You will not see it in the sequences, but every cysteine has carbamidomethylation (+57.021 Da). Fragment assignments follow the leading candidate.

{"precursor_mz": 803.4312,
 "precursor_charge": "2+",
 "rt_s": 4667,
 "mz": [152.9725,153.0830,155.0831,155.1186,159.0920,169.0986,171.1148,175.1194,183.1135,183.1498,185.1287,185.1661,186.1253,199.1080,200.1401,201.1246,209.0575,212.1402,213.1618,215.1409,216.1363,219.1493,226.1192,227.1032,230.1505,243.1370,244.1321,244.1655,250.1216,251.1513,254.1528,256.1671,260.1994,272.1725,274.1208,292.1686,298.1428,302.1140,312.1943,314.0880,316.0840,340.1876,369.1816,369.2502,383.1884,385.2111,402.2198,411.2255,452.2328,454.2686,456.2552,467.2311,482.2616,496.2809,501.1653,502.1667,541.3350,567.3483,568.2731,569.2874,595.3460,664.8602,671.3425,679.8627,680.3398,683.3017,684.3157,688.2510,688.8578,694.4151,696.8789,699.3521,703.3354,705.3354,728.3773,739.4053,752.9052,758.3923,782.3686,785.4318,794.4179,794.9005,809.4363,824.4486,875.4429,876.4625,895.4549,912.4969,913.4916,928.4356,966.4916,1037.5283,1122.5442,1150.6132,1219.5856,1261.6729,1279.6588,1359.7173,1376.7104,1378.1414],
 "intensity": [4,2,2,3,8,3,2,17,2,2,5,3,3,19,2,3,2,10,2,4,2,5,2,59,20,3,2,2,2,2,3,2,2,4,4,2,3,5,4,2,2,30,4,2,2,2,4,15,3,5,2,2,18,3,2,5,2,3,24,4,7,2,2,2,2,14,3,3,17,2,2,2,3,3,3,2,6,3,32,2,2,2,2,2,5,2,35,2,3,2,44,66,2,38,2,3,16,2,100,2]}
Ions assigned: 175.12 (y_1+) | 467.23 (y_3+) | 568.27 (y_4+) | 683.30 (y_5+) | 782.37 (y_6+) | 895.45 (y_7+) | 966.49 (y_8+) | 1037.53 (y_9+) | 1150.61 (y_10+) | 1279.66 (y_11+) | 1376.71 (y_12+) | 688.86 (y_12++) | 752.91 (y_13++) | 230.15 (b_2+) | 680.34 (y_12-NH3++) | 212.14 (b_2-H2O+) | 794.42 (parent-H2O++) | 185.13 (IA internal) | 185.17 (IV-CO internal) | 199.11 (PE-CO internal) | 213.16 (IV internal) | 215.14 (EI-CO internal) | 227.10 (PE internal) | 243.14 (EI internal) | 256.17 (IAA internal) | 340.19 (PEI internal) | 369.25 (IAAI internal) | 385.21 (EIAA internal) | 411.23 (PEIA internal) | 482.26 (PEIAA internal) | 595.35 (PEIAAI internal)
Possible sequences: {"TKPEIAAIVDTYER": "confident"}
Formula: C71H116N18O24 | Intensity explained: 77% | Cleavages seen: 12 of 13 | Neutral mass: 1604.848 Da

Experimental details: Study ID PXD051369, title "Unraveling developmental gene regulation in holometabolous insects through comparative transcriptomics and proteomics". The sample was taken from Bombyx mori. Digestion was done with trypsin. Acquired on Orbitrap Exploris 480 with HCD.